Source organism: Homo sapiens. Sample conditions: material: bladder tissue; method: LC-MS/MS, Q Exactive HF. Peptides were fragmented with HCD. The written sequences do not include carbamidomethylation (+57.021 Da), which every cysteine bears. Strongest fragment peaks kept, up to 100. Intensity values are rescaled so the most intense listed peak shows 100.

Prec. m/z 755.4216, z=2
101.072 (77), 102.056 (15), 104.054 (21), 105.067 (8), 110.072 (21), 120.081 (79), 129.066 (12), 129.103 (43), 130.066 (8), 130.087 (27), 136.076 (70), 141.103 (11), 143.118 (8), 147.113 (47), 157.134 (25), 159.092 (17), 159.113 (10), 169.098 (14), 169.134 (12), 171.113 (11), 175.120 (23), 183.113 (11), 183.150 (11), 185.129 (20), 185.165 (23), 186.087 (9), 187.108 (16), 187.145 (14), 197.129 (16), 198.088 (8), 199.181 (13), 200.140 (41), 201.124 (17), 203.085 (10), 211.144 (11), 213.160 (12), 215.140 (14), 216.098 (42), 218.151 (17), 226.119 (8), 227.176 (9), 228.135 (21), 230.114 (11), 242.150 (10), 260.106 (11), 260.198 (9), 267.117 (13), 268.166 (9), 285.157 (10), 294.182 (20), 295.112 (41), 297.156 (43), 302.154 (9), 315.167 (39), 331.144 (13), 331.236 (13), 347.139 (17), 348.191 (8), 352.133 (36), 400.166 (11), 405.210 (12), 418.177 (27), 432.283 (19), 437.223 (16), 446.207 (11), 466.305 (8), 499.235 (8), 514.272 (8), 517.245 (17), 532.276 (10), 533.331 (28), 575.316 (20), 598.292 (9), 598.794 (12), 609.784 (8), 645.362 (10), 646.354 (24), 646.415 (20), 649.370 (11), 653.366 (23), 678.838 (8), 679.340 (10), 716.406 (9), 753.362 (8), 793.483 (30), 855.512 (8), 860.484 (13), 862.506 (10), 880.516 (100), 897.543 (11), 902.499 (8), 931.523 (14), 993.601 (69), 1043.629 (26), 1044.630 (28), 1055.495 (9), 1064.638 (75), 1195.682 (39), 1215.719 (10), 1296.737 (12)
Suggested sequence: VSQMAISFLTTLAK [0.99]
Mods: none | Formula: C68H116N16O20S | Calculated mass: 1508.8273 Da | Precursor mass error: +0.9 ppm | Matched intensity: 50% | Bond coverage: 12 of 13 | Source protein: Cullin-associated NEDD8-dissociated protein 1 (CAND1, Q86VP6) | Neutral mass: 1508.829 Da | Residues whose order the peaks leave open: V1-S2
Matched peaks: 101.072 = imm Q | 104.054 = imm M | 120.081 = imm F | 129.103 = y1-H2O | 130.087 = y1-NH3 | 147.113 = y1 | 159.113 = a2 | 169.098 = b2-H2O | 187.108 = b2 | 200.140 = y2-H2O | 201.124 = y2-NH3 | 218.151 = y2 | 297.156 = b3-H2O | 315.167 = b3 | 331.144 = QMA internal | 331.236 = y3 | 347.139 = SQM internal | 348.191 = ISF internal | 418.177 = SQMA internal | 432.283 = y4 | 446.207 = b4 | 499.235 = b5-H2O | 517.245 = b5 | 533.331 = y5 | 646.415 = y6 | 653.366 = y12-H2O^2+ | 793.483 = y7 | 862.506 = y8-H2O | 880.516 = y8 | 993.601 = y9 | 1064.638 = y10 | 1195.682 = y11